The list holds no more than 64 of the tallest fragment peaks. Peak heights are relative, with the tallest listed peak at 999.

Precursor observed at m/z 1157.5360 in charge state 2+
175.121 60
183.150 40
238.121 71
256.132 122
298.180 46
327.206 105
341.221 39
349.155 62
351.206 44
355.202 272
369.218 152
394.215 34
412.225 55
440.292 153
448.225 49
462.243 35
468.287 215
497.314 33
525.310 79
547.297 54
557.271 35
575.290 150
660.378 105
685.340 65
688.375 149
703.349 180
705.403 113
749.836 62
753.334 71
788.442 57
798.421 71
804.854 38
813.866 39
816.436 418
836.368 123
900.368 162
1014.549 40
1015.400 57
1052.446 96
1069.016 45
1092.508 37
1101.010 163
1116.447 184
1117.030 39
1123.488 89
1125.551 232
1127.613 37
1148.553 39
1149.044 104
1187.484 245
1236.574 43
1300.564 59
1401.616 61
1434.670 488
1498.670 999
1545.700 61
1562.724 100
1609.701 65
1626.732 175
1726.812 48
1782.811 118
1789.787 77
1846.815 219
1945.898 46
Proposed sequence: IPSAVGYQPTLATDM[+15.9949]GTM[+31.9898]QER
Conf.: 0.85
Competing matches: anything else (0.15)
Mods: oxidation on M15 and dioxidation on M18
Chemical formula: C96H156N26O36S2
Precursor error: -1.8 ppm
Matched intensity: 90%
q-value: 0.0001
Precursor neutral mass: 2313.057 Da
Residues whose order the peaks leave open: P2-S3, G16-E20
Matched peaks:
1498.670 → y13
1434.670 → y13-CH4SO
816.436 → b8
355.202 → internal-PSAV
1187.484 → y10
1125.551 → precursor-CH4SO++
1846.815 → y16
468.287 → b5
1116.447 → y9
1626.732 → y14
1101.010 → y20++
900.368 → y7
440.292 → a5
369.218 → b4
575.290 → internal-PSAVGY
688.375 → b7
836.368 → y7-CH4SO
256.132 → internal-PSA
1782.811 → y16-CH4SO
660.378 → a7
1149.044 → precursor-NH3++
1562.724 → y14-CH4SO
1052.446 → y9-CH4SO
1123.488 → y10-CH4SO
525.310 → b6
1789.787 → y15
753.334 → y6
238.121 → internal-PSA-H2O
798.421 → b8-H2O
1609.701 → y14-NH3
749.836 → y13++
349.155 → internal-GYQ
1401.616 → y12
175.121 → y1
1300.564 → y11
788.442 → a8
1015.400 → y8
412.225 → internal-PSAVG
448.225 → internal-VGYQ
1945.898 → y17
298.180 → b3
1069.016 → y20-CH4SO++
351.206 → b4-H2O
1236.574 → y11-CH4SO
183.150 → a2
1014.549 → b10
813.866 → y14++
341.221 → a4
1148.553 → precursor-H2O++
804.854 → y14-H2O++
1127.613 → b11
1092.508 → y20-NH3++
497.314 → a6

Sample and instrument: Species of origin: Sus scrofa. Enzyme: trypsin. The spectra were recorded on Orbitrap Fusion.